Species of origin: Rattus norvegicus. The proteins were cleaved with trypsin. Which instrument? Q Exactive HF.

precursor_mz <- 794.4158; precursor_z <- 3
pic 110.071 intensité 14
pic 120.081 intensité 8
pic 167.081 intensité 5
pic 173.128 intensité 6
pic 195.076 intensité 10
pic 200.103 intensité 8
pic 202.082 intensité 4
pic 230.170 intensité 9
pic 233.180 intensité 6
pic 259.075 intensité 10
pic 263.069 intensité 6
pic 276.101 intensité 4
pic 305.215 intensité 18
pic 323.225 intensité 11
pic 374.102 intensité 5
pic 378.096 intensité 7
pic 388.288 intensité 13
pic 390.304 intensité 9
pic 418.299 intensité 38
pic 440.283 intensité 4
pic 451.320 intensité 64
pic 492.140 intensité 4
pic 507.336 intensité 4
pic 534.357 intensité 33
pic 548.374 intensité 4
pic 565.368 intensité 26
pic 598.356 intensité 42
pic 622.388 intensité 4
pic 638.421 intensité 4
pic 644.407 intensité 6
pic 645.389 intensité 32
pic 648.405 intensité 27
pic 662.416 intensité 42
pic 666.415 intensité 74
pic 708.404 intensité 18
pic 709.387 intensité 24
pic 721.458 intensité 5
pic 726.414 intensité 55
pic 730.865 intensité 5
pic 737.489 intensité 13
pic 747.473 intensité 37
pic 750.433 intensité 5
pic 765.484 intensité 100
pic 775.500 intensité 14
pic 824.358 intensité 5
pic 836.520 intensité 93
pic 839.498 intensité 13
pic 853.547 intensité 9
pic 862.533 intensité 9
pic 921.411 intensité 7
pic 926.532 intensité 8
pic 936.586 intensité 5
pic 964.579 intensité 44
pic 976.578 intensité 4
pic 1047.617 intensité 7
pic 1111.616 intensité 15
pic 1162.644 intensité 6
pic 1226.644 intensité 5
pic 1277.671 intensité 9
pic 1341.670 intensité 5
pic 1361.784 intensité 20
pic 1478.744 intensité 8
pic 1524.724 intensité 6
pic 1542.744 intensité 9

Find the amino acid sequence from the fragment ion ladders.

Precursor at m/z 794.4158 and 3+, hence neutral mass 2380.226 Da.

y series | from C-terminus | start H2O + H+ (19.018):
y1 451.320: +432.302 = K(+304.21)
y2 598.356: +147.036 = M(+15.99)
y3 726.414: +128.058 = Q
y4 839.498: +113.084 = L/I
y5 926.532: +87.034 = S
The gap from the last y ion to the whole peptide (MH+) is 1454.70, which corresponds to a gap that this step does not resolve

Here is the b series, read from the N-terminus and starting from a proton (1.007):
b1 418.299: +417.292 = L/I with the terminal +304.21
b2 565.368: +147.069 = F
b3 666.415: +101.047 = T
b4 765.484: +99.069 = V
b5 836.520: +71.036 = A
b6 964.579: +128.059 = Q
b7 1111.616: +147.037 = M(+15.99)
b8 1226.644: +115.028 = D
b9 1341.670: +115.026 = D
b11 1542.744: +201.074 = a mass that would fit N + S

Joining the ladders at b 1341.670 and y 926.532: 114.04 = N

It matches [TMTpro]-IFTVAQM[Oxidation]DDNSIQM[Oxidation]K[TMTpro], which is 2380.226 Da by calculation. The masses do not tell L from I, so that choice is not read from the ladders.

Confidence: 99%
Marked peaks:
120.081 → imm. F
200.103 → internal-AQ
202.082 → internal-NS
263.069 → internal-M[Oxidation]D
276.101 → internal-QM[Oxidation]
305.215 → whole tag
378.096 → internal-M[Oxidation]DD
390.304 → a1
418.299 → b1
451.320 → y1
492.140 → internal-M[Oxidation]DDN
534.357 → y2-CH4SO
565.368 → b2
598.356 → y2
638.421 → a3
648.405 → b3-H2O
662.416 → y3-CH4SO
666.415 → b3
708.404 → y3-H2O
709.387 → y3-NH3
726.414 → y3
737.489 → a4
747.473 → b4-H2O
765.484 → b4
775.500 → y4-CH4SO
836.520 → b5
839.498 → y4
862.533 → y5-CH4SO
926.532 → y5
936.586 → a6
964.579 → b6
976.578 → y6-CH4SO
1047.617 → b7-CH4SO
1111.616 → b7
1162.644 → b8-CH4SO
1226.644 → b8
1277.671 → b9-CH4SO
1341.670 → b9
1478.744 → b11-CH4SO
1524.724 → b11-H2O
1542.744 → b11